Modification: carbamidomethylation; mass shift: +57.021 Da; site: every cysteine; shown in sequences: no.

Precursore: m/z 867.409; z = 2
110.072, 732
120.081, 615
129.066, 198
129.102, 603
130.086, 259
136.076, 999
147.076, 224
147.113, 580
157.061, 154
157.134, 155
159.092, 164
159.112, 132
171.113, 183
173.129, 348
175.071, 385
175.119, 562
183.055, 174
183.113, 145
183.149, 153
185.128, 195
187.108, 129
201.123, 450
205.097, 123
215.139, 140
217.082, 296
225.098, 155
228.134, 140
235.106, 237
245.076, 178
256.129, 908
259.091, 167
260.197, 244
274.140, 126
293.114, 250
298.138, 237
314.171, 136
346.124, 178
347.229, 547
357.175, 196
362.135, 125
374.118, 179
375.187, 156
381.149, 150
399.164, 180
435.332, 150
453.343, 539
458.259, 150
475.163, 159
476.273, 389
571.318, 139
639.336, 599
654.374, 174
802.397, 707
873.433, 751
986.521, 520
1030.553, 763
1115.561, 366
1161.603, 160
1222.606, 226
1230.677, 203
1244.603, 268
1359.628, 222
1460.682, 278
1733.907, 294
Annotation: 147.113 [y1], 260.197 [y2], 347.229 [y3], 476.273 [y4], 639.336 [y5], 802.397 [y6], 873.433 [y7], 986.521 [y8], 1115.561 [y9], 1244.603 [y10], 1359.628 [y11], 1460.682 [y12], 175.071 [b2], 274.140 [b3], 375.187 [b4], 129.102 [y1-H2O], 130.086 [y1-NH3], 458.259 [y4-H2O], 157.061 [b2-H2O], 256.129 [b3-H2O], 357.175 [b4-H2O], 147.076 [a2], 157.134 [LA-CO internal], 159.112 [SV-CO internal], 173.129 [VT-CO internal], 183.113 [VT-H2O internal], 185.128 [LA internal], 187.108 [SV internal], 201.123 [VT internal], 217.082 [TD internal], 235.106 [AY internal], 245.076 [DE internal], 259.091 [EE internal], 293.114 [YE internal], 314.171 [ELA internal], 346.124 [TDE internal], 374.118 [DEE internal], 136.076 [imm Y]
Rank 1: SSVTDEELAYYESLK (confidence 99%)
Modified residues: none; Elemental formula: C76H116N16O30; Explained intensity: 65%; Order not shown by the fragments: none

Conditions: Organisms in this study: Spodoptera frugiperda and Trichoplusia ni. The sample: strain: Sf21; material: cells; extract: tryptic peptides, high pH reversed-phase prefractionated; method: MaxQuant Andromeda peak list, HCD FTMS. The digesting enzyme was trypsin. The software merged each recognised isotope cluster into one peak at charge 1.